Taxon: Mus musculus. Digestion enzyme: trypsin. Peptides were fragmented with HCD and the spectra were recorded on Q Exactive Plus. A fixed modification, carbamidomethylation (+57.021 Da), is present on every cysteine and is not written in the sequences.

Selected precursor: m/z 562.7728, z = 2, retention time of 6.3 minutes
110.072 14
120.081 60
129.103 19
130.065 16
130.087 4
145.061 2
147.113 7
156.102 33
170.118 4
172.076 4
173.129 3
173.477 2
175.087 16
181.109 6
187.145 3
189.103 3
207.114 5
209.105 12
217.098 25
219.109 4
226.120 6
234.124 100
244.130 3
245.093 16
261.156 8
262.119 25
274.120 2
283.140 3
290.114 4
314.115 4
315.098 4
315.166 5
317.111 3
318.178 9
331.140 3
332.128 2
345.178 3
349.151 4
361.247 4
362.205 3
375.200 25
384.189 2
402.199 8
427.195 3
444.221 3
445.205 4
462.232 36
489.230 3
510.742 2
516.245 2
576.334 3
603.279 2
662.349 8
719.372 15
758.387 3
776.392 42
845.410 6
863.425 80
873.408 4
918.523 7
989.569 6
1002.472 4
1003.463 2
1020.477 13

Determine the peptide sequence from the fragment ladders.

The 2+ precursor at m/z 562.7728 corresponds to a neutral mass of 1123.531 Da.

Starting from water plus a proton (19.018), the y series reads from the C-terminus:
y1 147.113: +128.095 = K
y2 261.156: +114.043 = N
y3 318.178: +57.022 = G
y4 375.200: +57.022 = G
y5 462.232: +87.032 = S
y 662.349: +200.117 = a gap (could be L/I + S, or T + V, in either order)
y 719.372: +57.023 = G
y 776.392: +57.020 = G
y 863.425: +87.033 = S
What is left from the last y ion to MH+: 261.11 = a gap (could be F + N, in either order)

b series, N-terminal end first, starting from the mass of a proton (1.007):
b2 262.119: +261.112 = a gap (could be F + N, in either order)
b3 349.151: +87.032 = S

These singly charged ions give only part of the sequence: [gap 261.112]SGG[gap 200.117]SGGNK.

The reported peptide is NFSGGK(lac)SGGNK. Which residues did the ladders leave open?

NF accounts for the 261.112 gap (calc. 261.111).
K(lac) accounts for the 200.117 gap (calc. 200.116).
Whole peptide: calculated 1123.526 Da, measured 1123.531.

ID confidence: 90%
Peak annotations: 120.081: imm. F, 129.103: y1-H2O+, 130.087: y1-NH3+, 145.061: internal-SG, 147.113: y1+, 234.124: a2+, 244.130: y2-NH3+, 245.093: b2-NH3+, 261.156: y2+, 262.119: b2+, 315.166: internal-GGK(lac), 318.178: y3+, 331.140: b3-H2O+, 332.128: b3-NH3+, 345.178: internal-GK(lac)S, 349.151: b3+, 375.200: y4+, 402.199: internal-SGGK(lac), 444.221: y5-H2O+, 445.205: y5-NH3+, 462.232: y5+, 662.349: y6+, 719.372: y7+, 758.387: y8-H2O+, 776.392: y8+, 845.410: y9-H2O+, 863.425: y9+